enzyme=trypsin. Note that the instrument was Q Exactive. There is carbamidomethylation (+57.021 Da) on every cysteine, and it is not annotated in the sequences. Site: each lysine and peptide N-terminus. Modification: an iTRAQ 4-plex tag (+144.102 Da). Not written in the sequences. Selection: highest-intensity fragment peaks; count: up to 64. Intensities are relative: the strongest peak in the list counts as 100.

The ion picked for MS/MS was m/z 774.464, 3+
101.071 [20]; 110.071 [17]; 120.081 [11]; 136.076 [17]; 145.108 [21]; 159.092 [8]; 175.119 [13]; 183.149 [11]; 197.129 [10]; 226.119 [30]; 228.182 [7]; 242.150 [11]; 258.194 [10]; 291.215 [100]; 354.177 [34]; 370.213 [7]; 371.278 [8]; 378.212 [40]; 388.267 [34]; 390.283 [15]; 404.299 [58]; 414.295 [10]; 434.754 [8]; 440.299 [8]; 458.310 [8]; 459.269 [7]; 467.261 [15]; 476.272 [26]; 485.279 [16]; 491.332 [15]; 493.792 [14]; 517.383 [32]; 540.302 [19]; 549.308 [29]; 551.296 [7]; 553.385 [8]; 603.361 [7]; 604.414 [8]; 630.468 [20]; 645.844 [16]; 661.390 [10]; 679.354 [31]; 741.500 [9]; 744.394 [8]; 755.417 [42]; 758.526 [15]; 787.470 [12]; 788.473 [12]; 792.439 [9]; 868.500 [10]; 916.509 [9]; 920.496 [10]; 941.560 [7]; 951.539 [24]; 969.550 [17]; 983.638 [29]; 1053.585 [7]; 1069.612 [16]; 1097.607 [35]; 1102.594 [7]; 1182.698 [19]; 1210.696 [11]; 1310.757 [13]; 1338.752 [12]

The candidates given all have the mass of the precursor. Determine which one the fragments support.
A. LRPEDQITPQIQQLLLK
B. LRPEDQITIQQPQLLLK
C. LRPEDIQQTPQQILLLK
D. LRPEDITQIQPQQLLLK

D.

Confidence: very strong, 99%
Peak labels: 101.071: Imm-Q | 145.108: whole tag | 226.119: int. QP | 242.150: int. QI | 258.194: b1 | 291.215: y1 | 354.177: int. QPQ | 378.212: b5^2+ | 404.299: y2 | 414.295: b2 | 434.754: b6^2+ | 467.261: int. QIQP | 476.272: b7-H2O^2+ | 485.279: b7^2+ | 517.383: y3 | 540.302: b8-H2O^2+ | 549.308: b8^2+ | 630.468: y4 | 741.500: y5-NH3 | 755.417: b5 | 758.526: y5 | 868.500: b6 | 941.560: a7 | 951.539: b7-H2O | 969.550: b7 | 983.638: y7 | 1069.612: a8 | 1097.607: b8 | 1182.698: a9 | 1210.696: b9 | 1310.757: a10 | 1338.752: b10